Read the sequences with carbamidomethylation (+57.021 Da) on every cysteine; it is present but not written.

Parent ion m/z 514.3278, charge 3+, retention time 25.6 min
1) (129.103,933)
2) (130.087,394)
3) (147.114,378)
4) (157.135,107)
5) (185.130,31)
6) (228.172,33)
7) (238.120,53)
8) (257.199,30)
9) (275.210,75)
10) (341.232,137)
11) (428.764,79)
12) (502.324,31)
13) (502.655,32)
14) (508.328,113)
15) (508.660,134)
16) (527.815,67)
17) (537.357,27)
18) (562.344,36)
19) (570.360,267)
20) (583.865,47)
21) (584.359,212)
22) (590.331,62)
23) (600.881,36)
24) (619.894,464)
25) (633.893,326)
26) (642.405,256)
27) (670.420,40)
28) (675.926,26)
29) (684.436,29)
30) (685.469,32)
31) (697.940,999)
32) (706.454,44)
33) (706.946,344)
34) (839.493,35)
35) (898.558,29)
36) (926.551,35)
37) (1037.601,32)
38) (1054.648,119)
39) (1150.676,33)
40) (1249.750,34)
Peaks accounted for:
129.103 → y(1)-H2O
130.087 → y(1)-NH3
147.114 → y(1)
157.135 → a(2)
185.130 → b(2)
228.172 → internal VK
257.199 → y(2)-H2O
275.210 → y(2)
341.232 → b(3)
428.764 → b(7)²⁺
508.328 → p-H2O³⁺
508.660 → p-NH3³⁺
527.815 → b(9)²⁺
537.357 → b(5)
584.359 → b(10)²⁺
600.881 → y(10)²⁺
633.893 → b(11)²⁺
670.420 → y(11)-NH3²⁺
685.469 → y(6)
697.940 → b(12)²⁺
839.493 → b(7)-NH3
1037.601 → b(9)-NH3
1150.676 → b(10)-NH3
1249.750 → b(11)-NH3
Putative IDs:
  AIRPVYRPTIVKK, probability 99%
Intensity explained: 70%
Protein: 60S ribosomal protein L32 (LOC113505587, A0A7E5WVI9)
Protein's organism: Trichoplusia ni
Neutral mass: 1539.962 Da
Order not fixed by the main ion series: A1-I2, P4-V5, Y6-R7, P8-T9

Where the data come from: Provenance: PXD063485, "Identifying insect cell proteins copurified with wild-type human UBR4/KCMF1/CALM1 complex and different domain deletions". The sample derives from Trichoplusia ni. Sample details: strain: High Five cells; material: purified recombinant human UBR4/KCMF1/CALM1 complex with copurified insect proteins; extract: HisTrap affinity and size-exclusion purification. Digestion enzyme: trypsin. Setup: Orbitrap Exploris 480, HCD.